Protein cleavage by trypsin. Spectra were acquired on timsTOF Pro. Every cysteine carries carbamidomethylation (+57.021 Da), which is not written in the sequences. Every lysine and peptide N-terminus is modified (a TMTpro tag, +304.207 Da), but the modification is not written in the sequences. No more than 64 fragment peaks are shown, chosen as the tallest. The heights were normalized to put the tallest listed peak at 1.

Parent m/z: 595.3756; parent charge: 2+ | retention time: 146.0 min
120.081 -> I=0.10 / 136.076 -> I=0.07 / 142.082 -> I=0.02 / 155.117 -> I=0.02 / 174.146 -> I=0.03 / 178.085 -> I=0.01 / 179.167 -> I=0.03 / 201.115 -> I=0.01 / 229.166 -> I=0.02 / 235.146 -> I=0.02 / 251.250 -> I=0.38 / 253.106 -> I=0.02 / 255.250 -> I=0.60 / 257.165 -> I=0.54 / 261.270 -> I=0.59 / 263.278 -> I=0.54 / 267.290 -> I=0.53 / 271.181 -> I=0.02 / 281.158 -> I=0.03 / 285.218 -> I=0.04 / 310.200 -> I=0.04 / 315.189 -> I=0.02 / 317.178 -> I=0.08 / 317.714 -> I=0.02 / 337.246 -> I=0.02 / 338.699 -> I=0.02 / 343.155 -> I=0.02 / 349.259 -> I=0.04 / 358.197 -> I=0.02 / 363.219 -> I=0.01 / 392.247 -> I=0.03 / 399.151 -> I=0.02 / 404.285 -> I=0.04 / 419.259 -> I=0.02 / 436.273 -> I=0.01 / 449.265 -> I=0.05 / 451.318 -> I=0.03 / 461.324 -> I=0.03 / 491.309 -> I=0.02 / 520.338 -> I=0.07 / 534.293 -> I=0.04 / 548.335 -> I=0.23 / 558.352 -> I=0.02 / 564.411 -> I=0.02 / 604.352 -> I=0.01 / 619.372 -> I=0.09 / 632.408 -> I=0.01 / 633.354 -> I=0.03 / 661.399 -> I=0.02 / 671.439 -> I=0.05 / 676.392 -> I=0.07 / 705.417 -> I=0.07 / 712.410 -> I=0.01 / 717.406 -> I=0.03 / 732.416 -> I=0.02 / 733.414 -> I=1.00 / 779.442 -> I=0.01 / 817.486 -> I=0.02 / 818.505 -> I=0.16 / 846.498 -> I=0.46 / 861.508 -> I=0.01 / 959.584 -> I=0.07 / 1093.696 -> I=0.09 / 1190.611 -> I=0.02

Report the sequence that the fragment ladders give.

The precursor appears at m/z 595.3756 with charge 2+; its neutral mass is 1188.737 Da.

Reading from the N-terminal end, the b series starts at a proton (1.007):
b1 392.247: +391.240 = S with the terminal +304.21
b2 449.265: +57.018 = G
b3 548.335: +99.070 = V
b4 619.372: +71.037 = A
b5 676.392: +57.020 = G
b6 733.414: +57.022 = G
b7 846.498: +113.084 = L/I
b8 959.584: +113.086 = L/I
MH+ less water exceeds the last b ion by 212.15, corresponding to possibly L/I + V

The steps fix SGVAGGLL[gap 212.15], where a mass stands for residues that they leave open. Read L as L or I.

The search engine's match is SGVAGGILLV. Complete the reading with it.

The gap of 212.15 is LV, calculated 212.152.
The peptide's calculated mass is 1188.740 Da.

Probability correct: 99%
Interpreted peaks: 392.25: b1, 449.27: b2, 520.34: a3, 548.34: b3, 619.37: b4, 676.39: b5, 705.42: a6, 733.41: b6, 818.51: a7, 846.50: b7, 959.58: b8